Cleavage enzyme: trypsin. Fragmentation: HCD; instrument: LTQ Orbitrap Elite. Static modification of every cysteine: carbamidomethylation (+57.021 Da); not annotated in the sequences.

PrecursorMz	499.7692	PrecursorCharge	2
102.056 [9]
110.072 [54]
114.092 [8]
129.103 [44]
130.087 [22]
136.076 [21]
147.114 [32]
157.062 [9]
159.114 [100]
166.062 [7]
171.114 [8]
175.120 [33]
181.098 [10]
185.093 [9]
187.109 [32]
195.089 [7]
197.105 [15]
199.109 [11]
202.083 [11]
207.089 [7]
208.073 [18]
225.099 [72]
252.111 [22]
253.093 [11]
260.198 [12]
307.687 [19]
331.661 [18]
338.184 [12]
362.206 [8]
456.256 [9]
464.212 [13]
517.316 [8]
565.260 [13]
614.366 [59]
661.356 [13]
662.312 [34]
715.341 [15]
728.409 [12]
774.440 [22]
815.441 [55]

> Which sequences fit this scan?
SHLDATNLK, probability 0.99

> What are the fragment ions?
110.07 imm H, 129.10 y1-H2O, 130.09 y1-NH3, 147.11 y1, 197.11 a2, 207.09 b2-H2O, 225.10 b2, 260.20 y2, 338.18 b3, 456.26 y8(2+), 661.36 y6, 774.44 y7

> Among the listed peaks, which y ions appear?
y1, y2, y6, y7 and y8.